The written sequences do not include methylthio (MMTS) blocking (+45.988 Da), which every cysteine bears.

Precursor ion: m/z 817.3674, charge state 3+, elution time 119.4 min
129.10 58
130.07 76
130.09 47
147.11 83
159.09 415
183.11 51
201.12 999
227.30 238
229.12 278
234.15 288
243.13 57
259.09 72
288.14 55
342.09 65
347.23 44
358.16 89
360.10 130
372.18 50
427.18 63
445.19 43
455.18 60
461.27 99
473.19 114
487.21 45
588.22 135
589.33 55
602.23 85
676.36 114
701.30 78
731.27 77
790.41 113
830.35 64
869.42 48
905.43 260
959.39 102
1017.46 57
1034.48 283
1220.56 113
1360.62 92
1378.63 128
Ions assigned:
- 129.10: y1-H2O
- 130.09: y1-NH3
- 147.11: y1
- 159.09: immonium W
- 201.12: a2
- 229.12: b2
- 234.15: y2
- 243.13: int IE
- 259.09: int EE
- 288.14: int TW
- 342.09: int EDD-H2O
- 347.23: y3
- 358.16: b3
- 360.10: int EDD
- 372.18: int IEE
- 445.19: a4
- 455.18: b4-H2O
- 461.27: y4
- 473.19: b4
- 487.21: int DIEE
- 588.22: b5
- 589.33: y5
- 676.36: y6
- 701.30: b6
- 790.41: y7
- 830.35: b7
- 905.43: y8
- 959.39: b8
- 1017.46: y9-NH3
- 1034.48: y9
- 1220.56: y10
- 1360.62: y12-H2O
- 1378.63: y12
Ranking:
1) DIEDDIEEIGTWEDNSQNISK: 99%
Elemental formula: C102H156N26O44
Theoretical neutral mass: 2449.0769 Da
Share of listed intensity explained: 88%

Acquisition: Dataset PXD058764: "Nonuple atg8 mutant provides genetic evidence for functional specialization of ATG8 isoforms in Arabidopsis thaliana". The analysed material came from Arabidopsis thaliana. Protein digestion was performed with trypsin. Instrument: Orbitrap Exploris 480; fragmentation: HCD.